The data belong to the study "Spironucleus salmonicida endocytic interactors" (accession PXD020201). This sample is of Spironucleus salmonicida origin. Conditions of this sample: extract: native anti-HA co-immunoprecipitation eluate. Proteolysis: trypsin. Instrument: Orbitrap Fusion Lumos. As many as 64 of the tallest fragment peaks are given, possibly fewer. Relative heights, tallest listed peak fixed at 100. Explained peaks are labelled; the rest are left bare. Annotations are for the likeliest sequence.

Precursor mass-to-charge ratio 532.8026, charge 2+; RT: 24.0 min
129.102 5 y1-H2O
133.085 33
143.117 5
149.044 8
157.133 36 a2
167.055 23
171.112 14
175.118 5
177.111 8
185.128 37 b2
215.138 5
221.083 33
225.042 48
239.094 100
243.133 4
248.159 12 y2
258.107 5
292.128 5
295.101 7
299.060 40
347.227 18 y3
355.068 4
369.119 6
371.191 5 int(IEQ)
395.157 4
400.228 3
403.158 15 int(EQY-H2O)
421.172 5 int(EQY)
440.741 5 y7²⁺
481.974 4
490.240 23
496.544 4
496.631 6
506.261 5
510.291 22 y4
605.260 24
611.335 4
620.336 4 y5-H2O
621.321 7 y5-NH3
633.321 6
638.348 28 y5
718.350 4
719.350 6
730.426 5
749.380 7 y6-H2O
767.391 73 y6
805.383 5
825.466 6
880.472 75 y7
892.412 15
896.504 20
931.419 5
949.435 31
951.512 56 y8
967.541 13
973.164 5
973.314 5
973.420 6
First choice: IAIEQYVTK, 0.99
Bonds covered: 7 of 8
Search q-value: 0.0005
From protein: Dynein heavy chain (SS50377_17131, V6LF91)
Location: 811-819
Order taken from the database: T8-K9